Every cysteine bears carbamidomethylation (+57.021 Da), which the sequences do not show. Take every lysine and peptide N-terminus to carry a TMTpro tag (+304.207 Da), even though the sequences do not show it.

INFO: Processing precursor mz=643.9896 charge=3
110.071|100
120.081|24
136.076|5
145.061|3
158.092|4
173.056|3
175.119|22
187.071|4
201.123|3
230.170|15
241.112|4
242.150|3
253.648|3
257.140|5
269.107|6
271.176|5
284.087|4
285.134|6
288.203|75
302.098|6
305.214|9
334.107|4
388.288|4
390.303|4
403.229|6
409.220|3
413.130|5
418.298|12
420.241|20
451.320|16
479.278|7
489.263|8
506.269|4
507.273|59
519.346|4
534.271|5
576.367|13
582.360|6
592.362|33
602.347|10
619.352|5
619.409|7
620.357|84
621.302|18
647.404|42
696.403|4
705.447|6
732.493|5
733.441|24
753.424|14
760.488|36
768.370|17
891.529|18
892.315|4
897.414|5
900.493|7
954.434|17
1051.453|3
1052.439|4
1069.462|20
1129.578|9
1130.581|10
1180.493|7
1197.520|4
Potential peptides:
- DSLLQDGEFSMDLR (high, 99%)
Calculated monoisotopic mass: 1928.9474 Da | Precursor error: -0.2 ppm | Share of listed intensity explained: 59% | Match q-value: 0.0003 | Protein match: Profilin-1 (PFN1, P07737) | Taxon: Homo sapiens
Interpreted peaks: immonium F 120.081, internal DG-CO 145.061, y1-NH3 158.092, internal DG 173.056, y1 175.119, internal GE 187.071, internal SL 201.123, internal LQ 242.150, y2-NH3 271.176, internal DGE-H2O 284.087, y2 288.203, internal DGE 302.098, tag ion 305.214, internal SMD 334.107, y3 403.229, b1 420.241, a2 479.278, b2-H2O 489.263, b2 507.273, y4 534.271, a3 592.362, b3-H2O 602.347, b3 620.357, y5 621.302, a4 705.447, b4 733.441, y6 768.370, y7 897.414, y8 954.434, y9-H2O 1051.453, y9-NH3 1052.439, y9 1069.462, y10-NH3 1180.493, y10 1197.520
Probably mixed in: LTGAIMHFGNMK/3 at m/z 643.36, with y1 451.320, b2 519.346, b3 576.367, y2 582.360, b4 647.404, y3 696.403, y4 753.424, b5 760.488, b6 891.529, y5 900.493

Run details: Organism of origin: Homo sapiens. Proteins were subjected to digestion with trypsin. Acquisition: HCD on Orbitrap Exploris 480.